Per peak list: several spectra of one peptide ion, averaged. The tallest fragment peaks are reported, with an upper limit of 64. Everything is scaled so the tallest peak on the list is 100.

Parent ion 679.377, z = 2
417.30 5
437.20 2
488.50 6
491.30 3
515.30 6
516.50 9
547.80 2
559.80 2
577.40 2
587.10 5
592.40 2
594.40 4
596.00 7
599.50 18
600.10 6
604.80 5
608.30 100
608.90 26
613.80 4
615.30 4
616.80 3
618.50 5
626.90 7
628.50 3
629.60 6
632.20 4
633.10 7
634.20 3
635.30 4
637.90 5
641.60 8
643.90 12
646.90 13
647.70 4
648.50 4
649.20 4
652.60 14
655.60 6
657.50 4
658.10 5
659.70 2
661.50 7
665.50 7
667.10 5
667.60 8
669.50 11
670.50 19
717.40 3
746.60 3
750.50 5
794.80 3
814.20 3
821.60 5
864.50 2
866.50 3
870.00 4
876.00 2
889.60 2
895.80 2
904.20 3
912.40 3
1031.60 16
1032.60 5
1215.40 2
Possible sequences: {"AAPSPIAYVAEIR": 0.99}
Mods: none
Formula: C62H100N16O18
Share of listed intensity explained: 43%
Backbone bonds with an ion: 6 of 12
Source protein: DNA-directed RNA polymerase II subunit RPB2 (rpb2, Q02061)
Stretches of unproven order: A2-S4, P5-I6, Y8-V9, E11-R13
Assignments: y3 (417.30) | y4 (488.50) | y9²⁺ (516.50) | y11-H2O²⁺ (599.50) | b7 (608.30) | y12²⁺ (643.90) | p-H2O²⁺ (670.50) | y6 (750.50) | y7 (821.60) | y9 (1031.60) | y9+i (1032.60)

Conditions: The sample was prepared from Schizosaccharomyces pombe. Dissociation method: CID. Fragment masses are of low resolution, good to about 0.5 m/z.